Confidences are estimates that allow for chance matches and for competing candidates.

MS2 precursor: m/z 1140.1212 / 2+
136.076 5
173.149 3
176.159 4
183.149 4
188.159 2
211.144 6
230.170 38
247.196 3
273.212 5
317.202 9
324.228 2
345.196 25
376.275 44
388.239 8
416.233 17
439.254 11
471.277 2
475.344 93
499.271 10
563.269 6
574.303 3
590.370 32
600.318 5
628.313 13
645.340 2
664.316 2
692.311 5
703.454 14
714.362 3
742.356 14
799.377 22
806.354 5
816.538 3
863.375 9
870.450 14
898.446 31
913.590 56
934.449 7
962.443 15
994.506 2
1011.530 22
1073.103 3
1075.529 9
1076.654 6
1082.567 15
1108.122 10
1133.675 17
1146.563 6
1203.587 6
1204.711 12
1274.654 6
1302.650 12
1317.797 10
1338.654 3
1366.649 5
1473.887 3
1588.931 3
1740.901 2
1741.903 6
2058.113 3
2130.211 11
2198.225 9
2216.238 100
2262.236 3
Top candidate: [TMT6plex]-DAM[Oxidation]ENGVLAGYPLIDVK[TMT6plex] (very strong, 99%)
Modifications: a TMT 6/10/11-plex tag on the N-terminus, oxidation on M3 and a TMT 6/10/11-plex tag on K17 | Molecular formula: C96[13C]8H169N21[15N]2O31S | Precursor error: -0.3 ppm | Share of listed intensity explained: 77% | Backbone bonds with an ion: 16 of 16 | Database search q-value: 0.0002
Annotation: imm(Y) at 136.076 | int. PL-28 at 183.149 | int. PL at 211.144 | intact tag at 230.170 | a1 at 317.202 | int. PLI at 324.228 | b1 at 345.196 | y1 at 376.275 | a2 at 388.239 | b2 at 416.233 | int. PLID at 439.254 | y2 at 475.344 | b3-64 at 499.271 | b3 at 563.269 | y3 at 590.370 | b4-64 at 628.313 | a4 at 664.316 | b4 at 692.311 | y4 at 703.454 | b5-64 at 742.356 | b6-64 at 799.377 | b5 at 806.354 | y5 at 816.538 | b6 at 863.375 | b7-64 at 898.446 | y6 at 913.590 | a7 at 934.449 | b7 at 962.443 | b8-64 at 1011.530 | b8 at 1075.529 | y7 at 1076.654 | b9-64 at 1082.567 | prec-64(2+) at 1108.122 | y8 at 1133.675 | b9 at 1146.563 | b10 at 1203.587 | y9 at 1204.711 | b11-64 at 1302.650 | y10 at 1317.797 | a11 at 1338.654 | b11 at 1366.649 | y12 at 1473.887 | b15-64 at 1740.901

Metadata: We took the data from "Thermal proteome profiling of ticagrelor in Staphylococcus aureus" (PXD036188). This sample is of Staphylococcus aureus origin. Conditions of this sample: tmt mix: ticagrelor doses and temperatures (2D thermal proteome profiling). Digestion protease: trypsin. The data come from Q Exactive.